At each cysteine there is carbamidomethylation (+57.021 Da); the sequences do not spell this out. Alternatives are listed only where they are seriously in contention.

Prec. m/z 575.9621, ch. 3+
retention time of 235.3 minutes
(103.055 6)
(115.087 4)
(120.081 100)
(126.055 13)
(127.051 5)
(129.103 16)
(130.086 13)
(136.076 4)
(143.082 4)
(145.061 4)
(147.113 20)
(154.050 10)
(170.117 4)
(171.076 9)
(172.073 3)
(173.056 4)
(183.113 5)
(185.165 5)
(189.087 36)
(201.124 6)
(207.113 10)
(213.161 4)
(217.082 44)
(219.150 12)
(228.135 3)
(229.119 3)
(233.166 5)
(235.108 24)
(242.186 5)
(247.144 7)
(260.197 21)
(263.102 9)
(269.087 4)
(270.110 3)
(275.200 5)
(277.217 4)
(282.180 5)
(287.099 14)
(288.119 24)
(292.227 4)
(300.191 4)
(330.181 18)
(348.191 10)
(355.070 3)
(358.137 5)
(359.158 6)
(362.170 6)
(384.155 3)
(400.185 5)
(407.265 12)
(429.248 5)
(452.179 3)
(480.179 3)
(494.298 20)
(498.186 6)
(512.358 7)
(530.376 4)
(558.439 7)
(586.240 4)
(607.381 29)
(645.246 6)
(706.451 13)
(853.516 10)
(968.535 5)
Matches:
  SEAAN(deam)GNLDFVLSFLK - 75%
  SEAANGN(deam)LDFVLSFLK - 25%
Localization is not certain.
From protein: Leucine-rich PPR motif-containing protein, mitochondrial (LRPPRC, P42704); Residues: 514-529; Organism: Homo sapiens; Precursor neutral mass: 1724.864 Da
Marked peaks, taking the likeliest candidate:
y1: 147.113
y2: 260.197
y3: 407.265
y4: 494.298
y5: 607.381
y6: 706.451
y7: 853.516
b2: 217.082
b3: 288.119
b4: 359.158
b7: 645.246
y1-H2O: 129.103
y1-NH3: 130.086
y2-H2O: 242.186
b3-H2O: 270.110
a2: 189.087
internal AA-CO: 115.087
internal AA: 143.082
internal N(deam)G-CO: 145.061
internal GN: 172.073
internal N(deam)G: 173.056
internal LS-H2O: 183.113
internal VL-CO: 185.165
internal LS: 201.124
internal SF-CO: 207.113
internal VL: 213.161
internal FV-CO: 219.150
internal NL: 228.135
internal LD: 229.119
internal SF: 235.108
internal FV: 247.144
internal DF: 263.102
internal VLS-H2O: 282.180
internal N(deam)GN: 287.099
internal VLS: 300.191
internal LSF-H2O: 330.181
internal LSF: 348.191
internal AN(deam)GN: 358.137
internal DFV: 362.170
internal N(deam)GNL: 400.185
imm F: 120.081

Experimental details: Taxon: Homo sapiens. The sample: strain: HUVEC (primary human umbilical vein endothelial cells); material: endothelial cells; treatment: interleukin 1-beta; extract: cytoplasmic fraction; method: Q Exactive, data-dependent acquisition, label-free. Proteins were proteolysed with trypsin. These are HCD spectra.